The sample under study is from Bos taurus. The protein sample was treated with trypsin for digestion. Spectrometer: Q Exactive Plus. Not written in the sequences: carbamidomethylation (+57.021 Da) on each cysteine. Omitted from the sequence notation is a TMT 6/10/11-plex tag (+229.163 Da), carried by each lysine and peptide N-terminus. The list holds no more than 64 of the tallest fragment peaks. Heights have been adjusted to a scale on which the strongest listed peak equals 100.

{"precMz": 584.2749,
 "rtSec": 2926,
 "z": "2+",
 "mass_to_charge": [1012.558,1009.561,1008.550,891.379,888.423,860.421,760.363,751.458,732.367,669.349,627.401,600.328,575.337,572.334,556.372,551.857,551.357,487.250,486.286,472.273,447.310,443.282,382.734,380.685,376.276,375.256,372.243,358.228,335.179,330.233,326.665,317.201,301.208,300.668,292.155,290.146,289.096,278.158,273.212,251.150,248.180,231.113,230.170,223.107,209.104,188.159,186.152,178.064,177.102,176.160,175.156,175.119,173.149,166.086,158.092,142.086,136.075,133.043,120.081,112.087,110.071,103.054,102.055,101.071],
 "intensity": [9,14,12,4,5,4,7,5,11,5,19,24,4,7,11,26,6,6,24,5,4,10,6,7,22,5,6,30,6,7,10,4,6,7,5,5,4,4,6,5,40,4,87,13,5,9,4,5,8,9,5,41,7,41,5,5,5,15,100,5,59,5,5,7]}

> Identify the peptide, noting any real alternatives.
QQNCQGGF
Probability: 0.99

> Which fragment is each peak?
| m/z | ion |
|---|---|
| 101.071 | imm(Q) |
| 120.081 | imm(F) |
| 133.043 | imm(C(cam)) |
| 166.086 | y(1) |
| 223.107 | y(2) |
| 230.170 | tag ion |
| 330.233 | a(1) |
| 358.228 | b(1) |
| 486.286 | b(2) |
| 572.334 | a(3) |
| 600.328 | b(3) |
| 732.367 | a(4) |
| 760.363 | b(4) |
| 860.421 | a(5) |
| 888.423 | b(5) |

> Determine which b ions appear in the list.
b1, b2, b3, b4 and b5.

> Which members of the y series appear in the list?
y1 and y2.